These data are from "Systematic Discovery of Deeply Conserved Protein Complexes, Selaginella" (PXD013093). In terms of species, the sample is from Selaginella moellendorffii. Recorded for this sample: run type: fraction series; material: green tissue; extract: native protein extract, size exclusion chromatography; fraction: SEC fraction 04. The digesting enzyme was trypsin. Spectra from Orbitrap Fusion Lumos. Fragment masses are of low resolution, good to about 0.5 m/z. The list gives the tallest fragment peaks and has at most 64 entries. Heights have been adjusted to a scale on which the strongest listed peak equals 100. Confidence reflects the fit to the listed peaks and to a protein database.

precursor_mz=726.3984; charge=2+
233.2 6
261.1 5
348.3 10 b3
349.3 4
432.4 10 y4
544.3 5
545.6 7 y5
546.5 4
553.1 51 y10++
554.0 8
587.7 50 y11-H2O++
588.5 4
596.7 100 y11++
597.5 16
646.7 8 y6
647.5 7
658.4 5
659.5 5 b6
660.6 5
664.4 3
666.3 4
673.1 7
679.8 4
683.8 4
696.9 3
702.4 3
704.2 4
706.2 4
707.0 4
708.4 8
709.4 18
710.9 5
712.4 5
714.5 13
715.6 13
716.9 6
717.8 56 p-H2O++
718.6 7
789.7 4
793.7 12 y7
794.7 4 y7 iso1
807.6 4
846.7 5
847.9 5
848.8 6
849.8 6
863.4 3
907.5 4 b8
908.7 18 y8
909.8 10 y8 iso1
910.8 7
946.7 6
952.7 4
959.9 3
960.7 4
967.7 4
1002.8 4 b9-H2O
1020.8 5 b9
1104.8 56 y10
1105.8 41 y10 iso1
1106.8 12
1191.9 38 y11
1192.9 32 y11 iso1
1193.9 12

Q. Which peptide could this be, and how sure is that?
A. FLSPVDFTLGTVR 99%

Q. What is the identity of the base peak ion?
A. m/z 596.7 corresponds to y11++, i.e. the last 11 residues (SPVDFTLGTVR), charge 2+.

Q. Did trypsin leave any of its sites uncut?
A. No missed cleavages.

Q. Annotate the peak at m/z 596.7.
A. What appears at m/z 596.7 is y11++, namely the last 11 residues (SPVDFTLGTVR), charge 2+.